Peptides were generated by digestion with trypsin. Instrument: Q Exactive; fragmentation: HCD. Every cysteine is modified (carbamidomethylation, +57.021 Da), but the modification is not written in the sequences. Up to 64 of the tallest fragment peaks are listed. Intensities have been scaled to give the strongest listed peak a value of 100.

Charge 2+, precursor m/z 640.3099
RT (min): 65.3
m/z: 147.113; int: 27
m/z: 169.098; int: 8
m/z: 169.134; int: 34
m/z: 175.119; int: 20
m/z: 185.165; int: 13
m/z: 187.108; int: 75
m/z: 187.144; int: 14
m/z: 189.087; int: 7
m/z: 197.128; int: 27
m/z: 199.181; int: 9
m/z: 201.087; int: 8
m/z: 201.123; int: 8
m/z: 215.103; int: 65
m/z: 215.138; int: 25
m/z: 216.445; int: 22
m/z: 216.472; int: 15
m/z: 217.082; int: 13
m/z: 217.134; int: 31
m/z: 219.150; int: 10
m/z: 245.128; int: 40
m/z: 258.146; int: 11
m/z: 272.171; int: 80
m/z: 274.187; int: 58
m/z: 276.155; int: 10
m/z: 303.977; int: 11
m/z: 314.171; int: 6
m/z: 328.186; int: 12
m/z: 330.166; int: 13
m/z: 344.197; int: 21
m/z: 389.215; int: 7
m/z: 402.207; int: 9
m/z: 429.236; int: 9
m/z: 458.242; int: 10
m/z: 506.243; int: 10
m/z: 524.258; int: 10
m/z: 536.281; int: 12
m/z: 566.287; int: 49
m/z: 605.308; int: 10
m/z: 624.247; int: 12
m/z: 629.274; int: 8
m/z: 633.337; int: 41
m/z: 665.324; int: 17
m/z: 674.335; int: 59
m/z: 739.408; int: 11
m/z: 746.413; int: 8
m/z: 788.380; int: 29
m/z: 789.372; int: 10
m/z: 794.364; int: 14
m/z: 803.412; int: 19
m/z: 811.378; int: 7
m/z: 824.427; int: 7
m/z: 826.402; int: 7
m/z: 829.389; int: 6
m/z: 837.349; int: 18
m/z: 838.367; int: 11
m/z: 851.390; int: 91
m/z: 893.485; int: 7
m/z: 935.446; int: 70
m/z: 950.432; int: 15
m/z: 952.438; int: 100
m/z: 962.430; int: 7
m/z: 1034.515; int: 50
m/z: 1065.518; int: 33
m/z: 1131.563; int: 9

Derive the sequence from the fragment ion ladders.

The precursor sits at m/z 640.3099 with charge 2+, so the neutral mass is 1278.605 Da.

For the y series, read from the C-terminus and start from water plus a proton (19.018):
y1 175.119: +156.101 = R
y2 274.187: +99.068 = V
y3 389.215: +115.028 = D
y4 536.281: +147.066 = F
y5 665.324: +129.043 = E
y6 794.364: +129.040 = E
y7 851.390: +57.026 = G
y8 952.438: +101.048 = T
y9 1065.518: +113.080 = L/I
MH+ exceeds the last y ion by 214.09, corresponding to a gap consistent with D + V

b ions, from the N-terminus, starting at a proton (1.007):
b2 215.103: +214.096 = a gap consistent with D + V
b3 328.186: +113.083 = L/I
b4 429.236: +101.050 = T

Together the steps give [214.096]LTGEEFDVR, with each open stretch written as its mass. L is written for L/I.

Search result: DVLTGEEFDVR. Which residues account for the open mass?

214.096: DV, 214.095 by calculation
The whole peptide comes to 1278.609 Da, against 1278.605 measured.

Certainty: 99%
Fragment annotation:
y1	175.12
a2	187.11
b2	215.10
y2	274.19
b3	328.19
y3	389.22
b4	429.24
y9-H2O^2	524.26
y4	536.28
y5	665.32
y6	794.36
y7	851.39
y8	952.44
y9	1065.52
Probably co-isolated: FPVFNPATEEK [z=2] - y1 147.11, b2 245.13, y2 276.16, b3 344.20, y4 506.24, b5 605.31, y6 674.34, y7 788.38, y8 935.45, y9 1034.52, y10 1131.56